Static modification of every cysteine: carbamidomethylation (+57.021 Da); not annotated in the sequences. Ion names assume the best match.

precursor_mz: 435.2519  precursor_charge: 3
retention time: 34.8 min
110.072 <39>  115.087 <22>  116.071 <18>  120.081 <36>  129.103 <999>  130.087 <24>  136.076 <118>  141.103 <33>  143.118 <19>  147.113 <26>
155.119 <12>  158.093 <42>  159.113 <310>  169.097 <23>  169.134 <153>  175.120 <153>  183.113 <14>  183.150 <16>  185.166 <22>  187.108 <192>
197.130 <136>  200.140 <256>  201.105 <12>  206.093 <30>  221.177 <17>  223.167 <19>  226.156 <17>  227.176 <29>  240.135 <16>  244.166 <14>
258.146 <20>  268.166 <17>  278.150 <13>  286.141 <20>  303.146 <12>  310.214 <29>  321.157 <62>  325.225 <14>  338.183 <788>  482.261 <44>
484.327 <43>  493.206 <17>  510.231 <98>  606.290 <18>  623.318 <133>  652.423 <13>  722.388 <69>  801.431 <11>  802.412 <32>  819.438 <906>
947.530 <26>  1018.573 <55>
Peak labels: Imm-Y at 136.076, y1-NH3 at 158.093, a2 at 159.113, b2-H2O at 169.097, internal PV-CO at 169.134, y1 at 175.120, b2 at 187.108, internal PV at 197.130, internal AK at 200.140, internal KP at 226.156, internal SVA-H2O at 240.135, internal SVA at 258.146, b3-H2O at 268.166, internal IGD at 286.141, internal PVI at 310.214, y2-NH3 at 321.157, internal KPV at 325.225, y2 at 338.183, internal PVIGD at 482.261, y4-NH3 at 493.206, y4 at 510.231, y5-NH3 at 606.290, y5 at 623.318, y6 at 722.388, y7-H2O at 801.431, y7-NH3 at 802.412, y7 at 819.438, y8 at 947.530, y9 at 1018.573
Proposed peptide: VSVAKPVIGDYR
Match probability: 99%
Modified residues: none
Molecular formula: C59H98N16O17
Error: +3.3 ppm
Intensity explained: 72%
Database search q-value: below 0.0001
From protein: Glutathione hydrolase proenzyme (ggt, A0A0B7GPJ9)
Neutral mass: 1302.734 Da

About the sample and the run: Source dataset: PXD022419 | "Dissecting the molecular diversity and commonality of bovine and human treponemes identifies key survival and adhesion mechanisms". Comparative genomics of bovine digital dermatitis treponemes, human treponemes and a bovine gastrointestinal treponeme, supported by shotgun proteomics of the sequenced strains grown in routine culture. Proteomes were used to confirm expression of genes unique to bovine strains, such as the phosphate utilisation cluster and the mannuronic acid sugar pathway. Recorded for this sample: material: cell pellet. Enzyme used for proteolysis: trypsin. Source instrument: Q Exactive.